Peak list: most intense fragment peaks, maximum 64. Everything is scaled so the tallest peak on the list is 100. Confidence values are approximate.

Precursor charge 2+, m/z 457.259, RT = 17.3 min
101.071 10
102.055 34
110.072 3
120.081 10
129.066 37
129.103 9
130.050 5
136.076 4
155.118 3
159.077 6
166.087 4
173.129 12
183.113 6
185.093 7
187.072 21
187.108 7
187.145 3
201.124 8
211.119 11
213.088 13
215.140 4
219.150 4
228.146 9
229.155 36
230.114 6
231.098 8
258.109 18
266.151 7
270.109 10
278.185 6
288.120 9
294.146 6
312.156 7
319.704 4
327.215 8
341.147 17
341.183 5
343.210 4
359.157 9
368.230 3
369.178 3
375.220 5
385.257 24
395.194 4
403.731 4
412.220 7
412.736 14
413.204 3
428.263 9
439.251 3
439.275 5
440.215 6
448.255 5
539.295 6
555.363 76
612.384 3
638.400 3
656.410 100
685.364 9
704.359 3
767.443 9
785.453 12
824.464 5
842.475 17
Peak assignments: 101.071 = a2, 102.055 = immonium E, 129.066 = b2, 159.077 = int. GE-CO, 173.129 = int. TV-CO, 183.113 = int. TV-H2O, 187.072 = int. GE, 201.124 = int. TV, 213.088 = int. ET-H2O, 228.146 = int. AR, 229.155 = y2, 230.114 = a3, 231.098 = int. ET, 258.109 = b3, 270.109 = int. GET-H2O, 278.185 = y5^2+, 288.120 = int. GET, 319.704 = y6-H2O^2+, 327.215 = int. VAR, 341.147 = b4-H2O, 359.157 = b4, 368.230 = y3-NH3, 385.257 = y3, 412.736 = y8-H2O^2+, 428.263 = int. TVAR, 440.215 = b5-H2O, 448.255 = precursor-H2O^2+, 555.363 = y5, 638.400 = y6-H2O, 656.410 = y6, 685.364 = b7, 767.443 = y7-H2O, 785.453 = y7, 824.464 = y8-H2O, 842.475 = y8
Top hit: AGETVARPL
Estimated probability: 99%
Formula: C39H68N12O13
Explained intensity: 80%
Cleavage: one end was not made by the enzyme

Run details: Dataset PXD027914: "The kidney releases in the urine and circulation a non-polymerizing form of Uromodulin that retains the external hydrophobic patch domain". organism=Homo sapiens. Sample details: method: Orbitrap Fusion Lumos, chymotrypsin digest, EThcD. Enzymatic digestion was performed using chymotrypsin. Fragmentation was carried out by HCD.